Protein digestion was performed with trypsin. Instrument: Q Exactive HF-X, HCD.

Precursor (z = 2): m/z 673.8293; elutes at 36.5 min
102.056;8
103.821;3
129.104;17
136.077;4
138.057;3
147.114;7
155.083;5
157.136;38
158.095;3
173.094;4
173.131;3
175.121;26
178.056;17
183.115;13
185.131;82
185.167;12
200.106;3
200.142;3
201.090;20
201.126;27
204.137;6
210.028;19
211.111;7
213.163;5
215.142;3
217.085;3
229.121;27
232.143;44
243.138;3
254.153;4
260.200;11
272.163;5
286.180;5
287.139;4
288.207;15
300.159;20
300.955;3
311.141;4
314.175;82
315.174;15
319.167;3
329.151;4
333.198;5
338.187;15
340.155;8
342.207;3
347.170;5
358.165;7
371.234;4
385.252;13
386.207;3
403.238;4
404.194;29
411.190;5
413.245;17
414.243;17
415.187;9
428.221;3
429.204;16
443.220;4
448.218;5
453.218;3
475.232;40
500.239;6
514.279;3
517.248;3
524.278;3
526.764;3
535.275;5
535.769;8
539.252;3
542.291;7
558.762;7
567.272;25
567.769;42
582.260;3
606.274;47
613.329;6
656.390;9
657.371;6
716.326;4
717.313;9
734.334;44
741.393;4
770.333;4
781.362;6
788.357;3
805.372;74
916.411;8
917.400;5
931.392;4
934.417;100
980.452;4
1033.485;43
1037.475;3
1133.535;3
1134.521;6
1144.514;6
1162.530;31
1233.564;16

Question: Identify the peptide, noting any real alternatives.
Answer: IAEVEAQMAGDGR
Probability correct: 99%

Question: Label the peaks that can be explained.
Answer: 934.417 y9 | 185.131 b2 | 314.175 b3 | 805.372 y8 | 606.274 y6 | 734.334 y7 | 232.143 y2 | 1033.485 y10 | 475.232 y5 | 157.136 a2 | 1162.530 y11 | 404.194 y4 | 229.121 int(EV) | 201.126 int(EV-CO) | 175.121 y1 | 201.090 int(AE) | 300.159 int(AEV) | 413.245 b4 | 1233.564 y12 | 429.204 int(AEVE) | 385.252 a4 | 717.313 y7-NH3 | 916.411 y9-H2O | 340.155 int(EVE-H2O) | 102.056 Imm-E | 542.291 b5 | 358.165 int(EVE) | 211.111 int(EV-H2O) | 613.329 b6 | 1144.514 y11-H2O | 286.180 a3 | 347.170 y3 | 173.094 int(AE-CO) | 311.141 int(EAQ-H2O) | 741.393 b7 | 329.151 int(EAQ) | 716.326 y7-H2O | 158.095 y1-NH3 | 200.106 int(AQ) | 517.248 y10^2 | 428.221 int(VEAQ) | 524.278 b5-H2O

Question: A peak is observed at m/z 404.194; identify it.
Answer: The annotation at m/z 404.194 is y4, which stands for the last 4 residues (GDGR), charge 1+.

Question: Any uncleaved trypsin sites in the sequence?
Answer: Missed cleavages: none.

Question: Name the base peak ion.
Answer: The signal at m/z 934.417 is annotated y9: the last 9 residues (EAQMAGDGR), charge 1+.

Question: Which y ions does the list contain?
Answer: y1, y2, y3, y4, y5, y6, y7, y8, y9, y10, y11 and y12.